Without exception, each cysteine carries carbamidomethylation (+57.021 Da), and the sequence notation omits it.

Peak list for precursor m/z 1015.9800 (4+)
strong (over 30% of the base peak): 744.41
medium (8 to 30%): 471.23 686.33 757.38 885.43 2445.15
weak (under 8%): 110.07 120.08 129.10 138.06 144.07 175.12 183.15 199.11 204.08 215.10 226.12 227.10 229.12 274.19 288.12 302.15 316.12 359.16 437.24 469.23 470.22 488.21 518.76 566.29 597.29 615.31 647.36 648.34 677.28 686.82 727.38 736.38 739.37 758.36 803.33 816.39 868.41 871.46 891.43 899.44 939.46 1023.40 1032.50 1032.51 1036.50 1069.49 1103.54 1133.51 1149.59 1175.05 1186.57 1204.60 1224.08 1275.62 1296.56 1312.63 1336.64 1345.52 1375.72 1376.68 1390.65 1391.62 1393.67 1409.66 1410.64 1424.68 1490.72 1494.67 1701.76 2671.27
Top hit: KEIEDAAQFATADPEPPLEELGYHIYCNDPPFEVR
Confidence: 0.99
Alternatives: -
Formula: C182H266N44O60S; Share of listed intensity explained: 73%; Bonds covered: 18 of 34; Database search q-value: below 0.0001; Measured neutral mass: 4059.891 Da
Peak annotations: immonium H = 110.07 | immonium F = 120.08 | y1 = 175.12 | internal-PE = 227.10 | y2 = 274.19 | internal-TAD = 288.12 | internal-EDA = 316.12 | internal-ATAD = 359.16 | internal-PLEE = 469.23 | internal-LGYH = 471.23 | internal-PPLEE = 566.29 | b5-H2O = 597.29 | b5 = 615.31 | y5 = 647.36 | b6 = 686.33 | b13-H2O^2+ = 686.82 | y6-NH3 = 727.38 | b7-H2O = 739.37 | y6 = 744.41 | b7 = 757.38 | b8-NH3 = 868.41 | b8 = 885.43 | b9 = 1032.50 | y17^2+ = 1069.49 | b10 = 1103.54 | y9 = 1133.51 | b11-H2O = 1186.57 | b11 = 1204.60 | b12 = 1275.62 | y10 = 1296.56 | b13 = 1390.65 | y11-H2O = 1391.62 | y23^2+ = 1393.67 | y11 = 1409.66 | y20 = 2445.15 | y22 = 2671.27

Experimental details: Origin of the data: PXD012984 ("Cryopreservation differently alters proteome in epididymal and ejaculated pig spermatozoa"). Taxonomy: Sus scrofa domesticus. Recorded for this sample: material: spermatozoa. Protease: trypsin. Instrument: TripleTOF 5600.